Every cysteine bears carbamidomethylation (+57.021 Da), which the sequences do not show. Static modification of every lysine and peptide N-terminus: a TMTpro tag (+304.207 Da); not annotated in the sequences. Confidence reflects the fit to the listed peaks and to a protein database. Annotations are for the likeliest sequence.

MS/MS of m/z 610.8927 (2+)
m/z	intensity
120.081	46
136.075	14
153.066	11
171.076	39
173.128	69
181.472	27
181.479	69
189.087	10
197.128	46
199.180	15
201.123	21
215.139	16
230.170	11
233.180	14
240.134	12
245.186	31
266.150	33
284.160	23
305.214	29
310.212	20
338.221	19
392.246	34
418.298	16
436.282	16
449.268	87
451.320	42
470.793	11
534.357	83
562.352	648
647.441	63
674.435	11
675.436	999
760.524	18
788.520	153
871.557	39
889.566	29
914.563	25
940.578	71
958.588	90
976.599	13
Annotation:
171.08 TS-H2O internal
173.13 SI-CO internal
189.09 TS internal
197.13 LT-H2O internal
201.12 SI internal
215.14 LT internal
245.19 y2
305.21 intact tag
392.25 b1
449.27 b2
534.36 a3
562.35 b3
647.44 a4
675.44 b4
760.52 a5
788.52 b5
871.56 b6-H2O
889.57 b6
958.59 b7-H2O
976.60 b7
ID: SGLLLTSIL, 99%
Elemental formula: C50[13C]7H102N10[15N]2O16
Mass error: -0.3 ppm
Explained intensity: 83%
Cleavages seen: 7 of 8
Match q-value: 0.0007
From protein: Myelin-associated glycoprotein (Mag, P20917)
Species: Mus musculus
Precursor neutral mass: 1219.771 Da
Cleavage: one end was not made by the enzyme

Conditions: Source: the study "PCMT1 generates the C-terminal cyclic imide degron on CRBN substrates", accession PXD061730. Organisms in this study: Homo sapiens and Mus musculus. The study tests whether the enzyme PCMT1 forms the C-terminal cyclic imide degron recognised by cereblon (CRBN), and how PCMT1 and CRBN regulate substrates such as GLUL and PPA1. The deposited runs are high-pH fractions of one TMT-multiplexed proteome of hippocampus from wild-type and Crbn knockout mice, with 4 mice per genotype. Conditions of this sample: run type: fraction series; material: hippocampus; tmt channels: wild type and Crbn knockout mice (4 each); fraction: 7. Enzyme: trypsin. Note that the data were acquired on Orbitrap Eclipse with HCD fragmentation.